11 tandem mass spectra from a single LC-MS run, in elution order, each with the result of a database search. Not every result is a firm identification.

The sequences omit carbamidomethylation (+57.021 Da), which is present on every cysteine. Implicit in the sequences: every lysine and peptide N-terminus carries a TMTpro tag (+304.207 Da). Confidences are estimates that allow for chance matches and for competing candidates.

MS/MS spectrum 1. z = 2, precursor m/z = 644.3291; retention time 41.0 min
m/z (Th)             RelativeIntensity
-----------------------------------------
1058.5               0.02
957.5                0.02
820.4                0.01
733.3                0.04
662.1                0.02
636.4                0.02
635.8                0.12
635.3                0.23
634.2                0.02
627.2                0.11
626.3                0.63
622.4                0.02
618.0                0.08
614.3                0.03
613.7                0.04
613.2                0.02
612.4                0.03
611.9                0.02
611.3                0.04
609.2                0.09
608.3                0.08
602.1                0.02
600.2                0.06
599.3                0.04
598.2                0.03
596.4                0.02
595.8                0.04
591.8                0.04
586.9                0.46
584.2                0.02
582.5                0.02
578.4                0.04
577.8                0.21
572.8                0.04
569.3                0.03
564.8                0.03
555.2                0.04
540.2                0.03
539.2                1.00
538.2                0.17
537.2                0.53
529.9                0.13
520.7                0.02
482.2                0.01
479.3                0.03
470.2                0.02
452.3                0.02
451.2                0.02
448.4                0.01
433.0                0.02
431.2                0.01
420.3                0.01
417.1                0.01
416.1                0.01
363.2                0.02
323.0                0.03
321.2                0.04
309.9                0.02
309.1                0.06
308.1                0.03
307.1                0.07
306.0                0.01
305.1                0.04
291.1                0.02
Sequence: DIAESHTNP (confidence 40%); DIEASHTNP (confidence 5%); another sequence or form (confidence 55%)
Assignments under the best match:
- y5, 555.2
- b4, 733.3
- b7^2, 529.9
- b8^2, 586.9
- y4-NH3, 451.2
- b8-H2O^2, 577.8
- p-H2O^2, 635.3

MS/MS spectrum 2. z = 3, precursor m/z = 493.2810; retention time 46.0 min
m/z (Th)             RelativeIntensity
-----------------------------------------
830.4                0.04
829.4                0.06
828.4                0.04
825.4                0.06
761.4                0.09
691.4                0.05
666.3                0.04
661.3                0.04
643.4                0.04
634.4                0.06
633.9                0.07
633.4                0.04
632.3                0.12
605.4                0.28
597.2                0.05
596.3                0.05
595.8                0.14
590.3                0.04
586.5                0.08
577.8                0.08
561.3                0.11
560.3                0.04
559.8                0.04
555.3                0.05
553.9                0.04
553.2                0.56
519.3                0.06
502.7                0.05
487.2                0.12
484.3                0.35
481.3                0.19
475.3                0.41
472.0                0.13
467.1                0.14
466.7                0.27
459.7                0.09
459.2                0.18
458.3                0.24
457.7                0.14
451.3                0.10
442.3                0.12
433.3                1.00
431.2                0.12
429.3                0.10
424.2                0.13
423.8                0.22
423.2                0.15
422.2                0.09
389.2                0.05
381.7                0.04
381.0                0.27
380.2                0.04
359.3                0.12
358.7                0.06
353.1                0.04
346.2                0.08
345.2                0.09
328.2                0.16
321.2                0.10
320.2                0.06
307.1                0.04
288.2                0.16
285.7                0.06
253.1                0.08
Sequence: unassigned

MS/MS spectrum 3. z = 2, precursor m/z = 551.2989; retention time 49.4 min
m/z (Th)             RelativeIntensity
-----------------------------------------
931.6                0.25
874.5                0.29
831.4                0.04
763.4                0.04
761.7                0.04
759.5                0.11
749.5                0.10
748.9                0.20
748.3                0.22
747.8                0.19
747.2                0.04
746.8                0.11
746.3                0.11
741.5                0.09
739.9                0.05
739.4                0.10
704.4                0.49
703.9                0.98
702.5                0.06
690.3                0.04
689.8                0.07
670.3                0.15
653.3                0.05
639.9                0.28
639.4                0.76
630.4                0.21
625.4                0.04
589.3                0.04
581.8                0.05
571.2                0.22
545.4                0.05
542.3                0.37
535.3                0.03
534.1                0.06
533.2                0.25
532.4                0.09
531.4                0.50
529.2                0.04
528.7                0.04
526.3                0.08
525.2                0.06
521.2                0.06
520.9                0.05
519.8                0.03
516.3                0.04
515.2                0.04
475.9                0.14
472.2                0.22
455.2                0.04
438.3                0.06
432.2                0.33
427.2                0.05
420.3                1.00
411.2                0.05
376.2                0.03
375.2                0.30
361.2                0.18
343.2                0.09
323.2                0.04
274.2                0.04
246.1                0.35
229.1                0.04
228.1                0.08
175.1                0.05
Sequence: no confident match

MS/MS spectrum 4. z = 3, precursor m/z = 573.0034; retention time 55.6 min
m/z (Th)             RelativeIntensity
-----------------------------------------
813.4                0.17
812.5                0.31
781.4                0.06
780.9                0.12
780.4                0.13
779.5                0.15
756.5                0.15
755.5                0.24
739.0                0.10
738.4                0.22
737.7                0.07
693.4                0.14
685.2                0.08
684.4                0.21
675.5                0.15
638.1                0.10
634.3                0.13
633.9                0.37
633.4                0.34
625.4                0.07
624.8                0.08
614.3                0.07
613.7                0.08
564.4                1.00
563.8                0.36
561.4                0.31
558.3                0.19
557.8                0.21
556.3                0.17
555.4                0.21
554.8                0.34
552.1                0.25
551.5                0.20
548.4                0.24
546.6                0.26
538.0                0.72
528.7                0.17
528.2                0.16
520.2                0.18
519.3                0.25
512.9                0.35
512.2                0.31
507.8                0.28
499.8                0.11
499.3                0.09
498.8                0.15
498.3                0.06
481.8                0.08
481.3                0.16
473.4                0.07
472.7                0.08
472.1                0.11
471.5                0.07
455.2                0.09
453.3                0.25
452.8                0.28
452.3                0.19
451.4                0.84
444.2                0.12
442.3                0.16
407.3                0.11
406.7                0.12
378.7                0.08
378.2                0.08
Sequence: HLEAGPNELK at M+1 (confidence 90%)
Theoretical neutral mass: 1714.9863 Da | Stretches of unproven order: none
Assignments:
- y1, 451.4
- y2, 564.4
- y3, 693.4
- y5^2, 452.8
- y6^2, 481.3
- y9^2, 638.1
- b1, 442.3
- b2, 555.4
- b3, 684.4
- b4, 755.5
- b4^2, 378.2
- b5, 812.5
- b6^2, 455.2
- b7^2, 512.2
- b9^2, 633.4
- y3-H2O, 675.5
- y1 iso1, 452.3
- b3 iso1, 685.2
- b4 iso1, 756.5
- b5 iso1, 813.4

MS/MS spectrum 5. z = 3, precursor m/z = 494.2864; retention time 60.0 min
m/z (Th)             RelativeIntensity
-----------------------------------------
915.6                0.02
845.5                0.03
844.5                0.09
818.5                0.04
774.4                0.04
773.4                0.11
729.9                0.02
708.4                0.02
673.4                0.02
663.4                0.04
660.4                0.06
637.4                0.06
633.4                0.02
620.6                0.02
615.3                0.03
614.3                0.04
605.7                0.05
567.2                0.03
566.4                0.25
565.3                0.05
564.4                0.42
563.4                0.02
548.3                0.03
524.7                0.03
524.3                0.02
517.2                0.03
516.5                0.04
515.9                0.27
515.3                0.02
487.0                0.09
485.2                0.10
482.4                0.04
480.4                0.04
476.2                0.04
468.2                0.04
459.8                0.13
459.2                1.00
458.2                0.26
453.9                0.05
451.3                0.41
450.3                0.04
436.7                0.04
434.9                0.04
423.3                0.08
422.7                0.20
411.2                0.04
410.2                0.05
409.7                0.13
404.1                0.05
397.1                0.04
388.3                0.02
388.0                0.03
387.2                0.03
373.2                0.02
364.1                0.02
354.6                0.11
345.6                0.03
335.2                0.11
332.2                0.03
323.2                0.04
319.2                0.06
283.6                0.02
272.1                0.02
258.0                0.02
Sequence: no reliable match

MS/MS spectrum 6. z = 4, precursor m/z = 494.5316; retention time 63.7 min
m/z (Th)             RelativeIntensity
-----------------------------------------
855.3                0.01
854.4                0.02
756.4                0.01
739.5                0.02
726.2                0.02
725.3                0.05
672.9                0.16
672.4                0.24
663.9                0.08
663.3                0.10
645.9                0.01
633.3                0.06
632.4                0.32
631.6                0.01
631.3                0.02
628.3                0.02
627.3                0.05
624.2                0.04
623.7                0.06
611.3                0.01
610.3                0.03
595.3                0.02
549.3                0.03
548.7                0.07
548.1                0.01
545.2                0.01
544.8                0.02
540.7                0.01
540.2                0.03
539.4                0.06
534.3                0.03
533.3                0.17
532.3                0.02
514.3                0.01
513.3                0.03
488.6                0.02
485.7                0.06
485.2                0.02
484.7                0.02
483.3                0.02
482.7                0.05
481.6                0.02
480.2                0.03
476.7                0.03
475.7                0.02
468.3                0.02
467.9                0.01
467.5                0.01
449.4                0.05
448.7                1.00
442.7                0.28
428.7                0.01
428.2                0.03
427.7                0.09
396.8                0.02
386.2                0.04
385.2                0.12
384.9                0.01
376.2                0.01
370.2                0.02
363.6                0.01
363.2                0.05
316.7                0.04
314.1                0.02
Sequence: no peptide assigned

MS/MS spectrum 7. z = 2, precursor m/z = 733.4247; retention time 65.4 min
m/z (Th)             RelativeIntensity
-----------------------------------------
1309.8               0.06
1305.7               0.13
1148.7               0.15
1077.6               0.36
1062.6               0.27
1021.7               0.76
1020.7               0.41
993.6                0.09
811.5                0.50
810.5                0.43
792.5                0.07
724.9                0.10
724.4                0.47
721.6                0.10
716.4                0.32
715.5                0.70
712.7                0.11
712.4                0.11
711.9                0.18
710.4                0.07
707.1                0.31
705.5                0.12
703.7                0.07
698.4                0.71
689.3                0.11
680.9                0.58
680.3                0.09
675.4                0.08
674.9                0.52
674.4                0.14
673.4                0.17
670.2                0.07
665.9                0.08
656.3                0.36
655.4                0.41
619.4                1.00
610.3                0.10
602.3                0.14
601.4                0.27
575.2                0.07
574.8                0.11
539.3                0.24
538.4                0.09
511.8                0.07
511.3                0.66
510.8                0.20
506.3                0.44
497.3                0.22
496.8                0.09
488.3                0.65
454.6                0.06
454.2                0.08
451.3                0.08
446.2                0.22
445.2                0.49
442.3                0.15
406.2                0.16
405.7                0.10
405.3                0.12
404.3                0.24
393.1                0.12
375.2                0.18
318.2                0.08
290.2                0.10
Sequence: not identified

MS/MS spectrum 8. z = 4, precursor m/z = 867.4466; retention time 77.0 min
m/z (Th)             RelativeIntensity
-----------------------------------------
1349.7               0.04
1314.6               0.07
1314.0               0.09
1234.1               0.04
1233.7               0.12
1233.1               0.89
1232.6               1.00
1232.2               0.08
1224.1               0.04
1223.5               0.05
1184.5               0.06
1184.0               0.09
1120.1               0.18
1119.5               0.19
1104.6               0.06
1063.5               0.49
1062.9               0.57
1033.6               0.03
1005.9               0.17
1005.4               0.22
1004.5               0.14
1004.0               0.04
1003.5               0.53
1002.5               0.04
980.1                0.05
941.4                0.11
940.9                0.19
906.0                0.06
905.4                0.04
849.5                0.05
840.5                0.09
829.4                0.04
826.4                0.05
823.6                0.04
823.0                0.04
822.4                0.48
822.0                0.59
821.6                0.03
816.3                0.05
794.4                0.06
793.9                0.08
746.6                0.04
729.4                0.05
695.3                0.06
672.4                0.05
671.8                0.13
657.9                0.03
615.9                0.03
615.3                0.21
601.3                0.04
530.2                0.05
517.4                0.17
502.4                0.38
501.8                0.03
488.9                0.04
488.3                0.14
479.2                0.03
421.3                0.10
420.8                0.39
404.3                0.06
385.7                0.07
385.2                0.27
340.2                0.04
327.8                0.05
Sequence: unassigned

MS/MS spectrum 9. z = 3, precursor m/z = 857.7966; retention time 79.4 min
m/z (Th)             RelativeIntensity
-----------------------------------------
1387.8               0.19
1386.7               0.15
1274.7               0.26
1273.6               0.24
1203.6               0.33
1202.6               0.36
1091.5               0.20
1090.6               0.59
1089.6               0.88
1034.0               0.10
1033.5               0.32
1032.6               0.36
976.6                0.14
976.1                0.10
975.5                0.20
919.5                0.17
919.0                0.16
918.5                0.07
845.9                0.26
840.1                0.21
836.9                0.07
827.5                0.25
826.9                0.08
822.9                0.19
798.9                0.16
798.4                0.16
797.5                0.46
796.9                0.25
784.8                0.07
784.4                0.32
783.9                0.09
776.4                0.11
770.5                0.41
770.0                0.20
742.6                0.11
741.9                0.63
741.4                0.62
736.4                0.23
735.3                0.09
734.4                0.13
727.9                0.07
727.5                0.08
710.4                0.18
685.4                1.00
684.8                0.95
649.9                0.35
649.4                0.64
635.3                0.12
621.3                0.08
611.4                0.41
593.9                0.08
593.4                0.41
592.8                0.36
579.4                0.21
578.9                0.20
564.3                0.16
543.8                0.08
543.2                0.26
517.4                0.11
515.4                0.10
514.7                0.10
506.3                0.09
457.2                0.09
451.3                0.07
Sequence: no peptide assigned

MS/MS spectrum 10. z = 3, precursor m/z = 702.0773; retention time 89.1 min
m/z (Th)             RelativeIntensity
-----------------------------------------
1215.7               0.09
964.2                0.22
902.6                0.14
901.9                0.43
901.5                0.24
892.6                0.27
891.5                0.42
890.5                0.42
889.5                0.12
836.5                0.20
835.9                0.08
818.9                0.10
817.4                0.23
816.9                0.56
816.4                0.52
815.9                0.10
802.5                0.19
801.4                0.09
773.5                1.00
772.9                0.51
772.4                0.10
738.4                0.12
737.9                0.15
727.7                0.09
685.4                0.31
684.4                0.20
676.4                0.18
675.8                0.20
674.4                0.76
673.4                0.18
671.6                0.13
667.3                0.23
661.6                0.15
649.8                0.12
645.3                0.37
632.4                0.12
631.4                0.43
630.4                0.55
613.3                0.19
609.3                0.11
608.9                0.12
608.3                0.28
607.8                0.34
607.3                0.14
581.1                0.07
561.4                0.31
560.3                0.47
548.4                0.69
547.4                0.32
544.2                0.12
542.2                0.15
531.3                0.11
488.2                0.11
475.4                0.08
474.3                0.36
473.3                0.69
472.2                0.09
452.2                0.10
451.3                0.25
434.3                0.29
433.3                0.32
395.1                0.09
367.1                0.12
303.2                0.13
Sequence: no peptide assigned

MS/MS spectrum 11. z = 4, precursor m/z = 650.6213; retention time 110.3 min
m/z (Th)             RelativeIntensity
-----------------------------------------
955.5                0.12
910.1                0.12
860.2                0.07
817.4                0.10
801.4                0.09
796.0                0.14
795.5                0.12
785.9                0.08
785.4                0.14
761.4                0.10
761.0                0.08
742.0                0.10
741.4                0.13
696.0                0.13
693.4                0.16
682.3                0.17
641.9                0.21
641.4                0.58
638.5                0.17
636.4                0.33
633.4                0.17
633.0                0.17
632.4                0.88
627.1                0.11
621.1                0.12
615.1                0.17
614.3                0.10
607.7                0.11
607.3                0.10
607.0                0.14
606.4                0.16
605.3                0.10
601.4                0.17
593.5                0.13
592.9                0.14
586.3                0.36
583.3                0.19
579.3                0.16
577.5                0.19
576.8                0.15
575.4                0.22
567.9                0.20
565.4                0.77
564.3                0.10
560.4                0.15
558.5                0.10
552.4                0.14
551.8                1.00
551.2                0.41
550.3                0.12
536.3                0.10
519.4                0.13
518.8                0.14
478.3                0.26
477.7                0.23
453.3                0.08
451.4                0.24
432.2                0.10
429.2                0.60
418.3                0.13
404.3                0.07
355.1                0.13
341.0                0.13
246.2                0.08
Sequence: VYAAAYRERVHDLATGAK (confidence 30%); VEGAVDRIGLLARLSAAANNER (confidence 15%); another sequence or form (confidence 55%)
Assignments under the best match:
- y1, 451.4
- y3, 579.3
- b1, 404.3
- b3, 638.5
- b8^2, 615.1

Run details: The sample was sourced from Streptomyces formicae. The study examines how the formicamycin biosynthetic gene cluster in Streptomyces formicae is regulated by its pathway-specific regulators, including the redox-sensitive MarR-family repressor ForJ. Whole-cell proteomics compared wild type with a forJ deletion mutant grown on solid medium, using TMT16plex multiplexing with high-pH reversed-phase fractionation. Recorded for this sample: material: whole-cell biomass; medium: SFM agar; time: 5 days growth. Enzymatic digestion was performed using trypsin. The mass spectrometer used was Orbitrap Eclipse, with CID as the fragmentation method. Fragments were measured at unit resolution, so match them within 0.5 m/z.